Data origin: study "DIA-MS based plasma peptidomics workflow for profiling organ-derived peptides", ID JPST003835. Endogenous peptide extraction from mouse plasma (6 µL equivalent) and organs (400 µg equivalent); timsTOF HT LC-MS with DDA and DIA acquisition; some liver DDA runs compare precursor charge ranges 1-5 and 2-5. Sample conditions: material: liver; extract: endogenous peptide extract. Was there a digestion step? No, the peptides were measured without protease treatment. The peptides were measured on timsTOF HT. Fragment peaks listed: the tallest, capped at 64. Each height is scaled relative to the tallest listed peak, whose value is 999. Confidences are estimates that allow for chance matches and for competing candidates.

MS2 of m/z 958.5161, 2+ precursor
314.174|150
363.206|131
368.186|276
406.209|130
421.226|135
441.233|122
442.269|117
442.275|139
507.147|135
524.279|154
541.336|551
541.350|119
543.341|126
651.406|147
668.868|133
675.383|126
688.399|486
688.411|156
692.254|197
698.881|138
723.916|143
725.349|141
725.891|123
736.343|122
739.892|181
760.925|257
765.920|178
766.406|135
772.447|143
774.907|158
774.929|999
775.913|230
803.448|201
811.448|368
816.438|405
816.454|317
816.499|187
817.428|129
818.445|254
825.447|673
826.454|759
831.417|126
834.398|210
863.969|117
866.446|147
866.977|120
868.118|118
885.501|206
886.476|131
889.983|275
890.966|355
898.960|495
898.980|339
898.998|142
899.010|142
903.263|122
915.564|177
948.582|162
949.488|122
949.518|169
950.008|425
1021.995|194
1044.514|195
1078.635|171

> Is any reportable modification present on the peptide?
No, there is none to report.

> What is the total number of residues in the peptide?
The peptide has 17 residues.

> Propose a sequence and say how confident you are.
- AIEKVFKVYNEAGVTFT (prob. 99%)

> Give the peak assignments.
368.186 [y3]; 524.279 [y5]; 866.446 [y15^2]; 314.174 [b3]; 442.269 [b4]; 541.336 [b5]; 688.399 [b6]; 816.499 [b7]; 915.564 [b8]; 1078.635 [b9]; 774.929 [b14^2]; 825.447 [b15^2]; 898.980 [b16^2]; 765.920 [b14-H2O^2]; 766.406 [b14-NH3^2]; 816.438 [b15-H2O^2]; 889.983 [b16-H2O^2]; 949.518 [prec-H2O^2]; 950.008 [prec-NH3^2]

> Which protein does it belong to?
Glutamate dehydrogenase 1, mitochondrial (Glud1, P26443), residues 542 to 558.